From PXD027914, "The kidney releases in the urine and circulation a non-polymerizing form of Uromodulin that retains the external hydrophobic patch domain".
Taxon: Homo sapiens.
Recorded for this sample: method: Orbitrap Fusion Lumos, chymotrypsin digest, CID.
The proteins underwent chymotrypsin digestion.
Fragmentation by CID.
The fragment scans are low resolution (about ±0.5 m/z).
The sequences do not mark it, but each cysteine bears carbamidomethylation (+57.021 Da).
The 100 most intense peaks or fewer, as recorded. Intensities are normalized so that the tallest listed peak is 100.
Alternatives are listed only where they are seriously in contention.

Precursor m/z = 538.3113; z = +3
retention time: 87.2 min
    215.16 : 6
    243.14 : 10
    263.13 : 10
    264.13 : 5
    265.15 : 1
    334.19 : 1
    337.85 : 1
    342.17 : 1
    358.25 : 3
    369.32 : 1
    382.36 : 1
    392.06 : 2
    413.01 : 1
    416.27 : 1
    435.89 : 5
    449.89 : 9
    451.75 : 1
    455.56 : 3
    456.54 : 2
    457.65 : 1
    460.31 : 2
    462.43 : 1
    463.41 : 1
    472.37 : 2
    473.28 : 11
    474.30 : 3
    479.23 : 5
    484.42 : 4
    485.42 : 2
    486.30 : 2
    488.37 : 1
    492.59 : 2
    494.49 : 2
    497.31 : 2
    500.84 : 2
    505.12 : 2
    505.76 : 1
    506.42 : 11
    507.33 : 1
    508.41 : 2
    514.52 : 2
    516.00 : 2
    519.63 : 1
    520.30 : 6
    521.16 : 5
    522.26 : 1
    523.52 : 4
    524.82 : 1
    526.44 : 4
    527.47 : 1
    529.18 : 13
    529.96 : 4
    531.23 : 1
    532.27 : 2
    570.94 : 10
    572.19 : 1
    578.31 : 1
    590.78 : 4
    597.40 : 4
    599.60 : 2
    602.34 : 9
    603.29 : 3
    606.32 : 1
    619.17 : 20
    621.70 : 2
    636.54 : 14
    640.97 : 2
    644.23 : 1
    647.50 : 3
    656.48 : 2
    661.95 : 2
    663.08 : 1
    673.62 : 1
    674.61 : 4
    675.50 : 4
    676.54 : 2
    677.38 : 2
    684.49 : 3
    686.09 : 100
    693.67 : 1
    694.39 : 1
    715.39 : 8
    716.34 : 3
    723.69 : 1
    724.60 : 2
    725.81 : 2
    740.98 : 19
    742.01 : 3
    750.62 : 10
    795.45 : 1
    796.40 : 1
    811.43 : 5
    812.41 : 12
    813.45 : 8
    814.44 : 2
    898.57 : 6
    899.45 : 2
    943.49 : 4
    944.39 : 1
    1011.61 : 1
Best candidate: IEVGRFPVLEGQRL [very strong]
PTMs: none; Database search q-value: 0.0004; Source protein: Sulfhydryl oxidase 1 (QSOX1, O00391); Residues: 314-327; Taxon: Homo sapiens; Observed mass: 1611.912 Da; Cleavage: one end was not made by the enzyme; Order taken from the database: G4-V8, G11-L14
Assignments:
- y(4), 473.28
- y(5), 602.34
- y(6), 715.39
- y(6)(2+), 358.25
- y(11)(2+), 636.54
- y(12)(2+), 686.09
- y(13)(2+), 750.62
- b(2), 243.14
- b(8), 898.57
- b(8)(2+), 449.89
- b(9)(2+), 506.42
- b(10)(2+), 570.94
- a(2), 215.16
- y(4)+i, 474.30
- y(5)+i, 603.29
- y(6)+i, 716.34
- b(8)+i, 899.45